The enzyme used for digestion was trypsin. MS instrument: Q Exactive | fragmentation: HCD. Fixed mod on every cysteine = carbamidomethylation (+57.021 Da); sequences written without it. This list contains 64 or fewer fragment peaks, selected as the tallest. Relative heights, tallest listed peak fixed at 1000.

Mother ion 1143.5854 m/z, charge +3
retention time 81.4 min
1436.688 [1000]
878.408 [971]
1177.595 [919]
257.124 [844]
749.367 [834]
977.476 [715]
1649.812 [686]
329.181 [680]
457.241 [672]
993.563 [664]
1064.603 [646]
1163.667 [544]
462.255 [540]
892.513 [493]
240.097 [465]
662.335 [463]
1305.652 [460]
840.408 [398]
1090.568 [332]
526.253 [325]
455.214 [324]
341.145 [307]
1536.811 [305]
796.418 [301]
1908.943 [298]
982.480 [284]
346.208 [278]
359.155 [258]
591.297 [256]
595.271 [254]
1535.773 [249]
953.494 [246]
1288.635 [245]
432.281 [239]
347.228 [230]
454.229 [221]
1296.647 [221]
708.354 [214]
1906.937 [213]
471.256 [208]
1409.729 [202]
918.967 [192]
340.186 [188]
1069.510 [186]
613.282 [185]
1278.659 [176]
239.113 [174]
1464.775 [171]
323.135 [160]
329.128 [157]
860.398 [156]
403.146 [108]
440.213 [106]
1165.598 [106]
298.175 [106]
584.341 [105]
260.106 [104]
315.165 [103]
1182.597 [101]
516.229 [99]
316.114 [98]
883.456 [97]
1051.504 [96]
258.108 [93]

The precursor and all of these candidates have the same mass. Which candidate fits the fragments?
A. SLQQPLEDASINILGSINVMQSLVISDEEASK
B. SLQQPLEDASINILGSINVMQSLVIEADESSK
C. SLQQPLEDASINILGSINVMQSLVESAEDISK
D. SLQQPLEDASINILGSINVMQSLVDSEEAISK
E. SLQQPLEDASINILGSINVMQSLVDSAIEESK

Selected: C, SLQQPLEDASINILGSINVMQSLVESAEDISK.

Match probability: 0.99
Identified fragments:
m/z 257.12: int. QQ
m/z 260.11: int. MQ
m/z 315.17: int. SIN
m/z 316.11: int. EDA
m/z 329.18: b3
m/z 340.19: int. PLE
m/z 347.23: y3
m/z 403.15: int. EDAS
m/z 440.21: b4-NH3
m/z 455.21: int. PLED
m/z 457.24: b4
m/z 462.26: y4
m/z 526.25: int. PLEDA
m/z 591.30: y5
m/z 613.28: int. PLEDAS
m/z 662.34: y6
m/z 749.37: y7
m/z 796.42: b7
m/z 860.40: y8-H2O
m/z 878.41: y8
m/z 977.48: y9
m/z 982.48: b9
m/z 1051.50: b10-H2O
m/z 1069.51: b10
m/z 1090.57: y10
m/z 1177.60: y11
m/z 1182.60: b11
m/z 1288.64: y12-NH3
m/z 1296.65: b12
m/z 1305.65: y12
m/z 1409.73: b13
m/z 1436.69: y13
m/z 1535.77: y14
m/z 1649.81: y15
m/z 1906.94: y18